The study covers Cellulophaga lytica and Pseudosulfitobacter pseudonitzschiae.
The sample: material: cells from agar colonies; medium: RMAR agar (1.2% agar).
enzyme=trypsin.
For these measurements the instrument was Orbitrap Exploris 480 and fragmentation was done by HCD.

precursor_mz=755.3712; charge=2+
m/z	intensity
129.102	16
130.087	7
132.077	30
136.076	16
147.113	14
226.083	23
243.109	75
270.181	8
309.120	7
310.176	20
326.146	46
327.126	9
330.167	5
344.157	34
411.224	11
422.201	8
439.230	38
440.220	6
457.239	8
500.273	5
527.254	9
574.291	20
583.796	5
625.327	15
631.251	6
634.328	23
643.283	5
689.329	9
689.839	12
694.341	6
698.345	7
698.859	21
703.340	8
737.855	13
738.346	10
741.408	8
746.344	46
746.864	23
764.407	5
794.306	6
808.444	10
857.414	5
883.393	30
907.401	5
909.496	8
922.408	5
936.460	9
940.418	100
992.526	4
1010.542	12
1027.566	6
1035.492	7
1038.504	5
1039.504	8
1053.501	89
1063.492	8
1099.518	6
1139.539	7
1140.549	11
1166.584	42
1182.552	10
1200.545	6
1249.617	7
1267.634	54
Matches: {"NQTILGHGDYTYK": "99%"}
PTMs: none | Monoisotopic mass: 1508.7260 Da | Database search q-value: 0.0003 | Organism: Cellulophaga lytica | Observed mass: 1508.728 Da | Cleavage: one end was not made by the enzyme
Fragment ions: 129.102 -> y1-H2O; 130.087 -> y1-NH3; 136.076 -> Imm-Y; 147.113 -> y1; 226.083 -> b2-NH3; 243.109 -> b2; 310.176 -> y2; 326.146 -> b3-H2O; 327.126 -> b3-NH3; 344.157 -> b3; 411.224 -> y3; 439.230 -> b4-H2O; 457.239 -> b4; 527.254 -> y9(2+); 574.291 -> y4; 583.796 -> y10(2+); 689.839 -> y12-NH3(2+); 698.345 -> y12(2+); 746.344 -> y6; 746.864 -> prec-NH3(2+); 764.407 -> b7; 883.393 -> y7; 922.408 -> y8-H2O; 936.460 -> b9; 940.418 -> y8; 1035.492 -> y9-H2O; 1053.501 -> y9; 1099.518 -> b10; 1166.584 -> y10; 1182.552 -> b11-H2O; 1249.617 -> y11-H2O; 1267.634 -> y11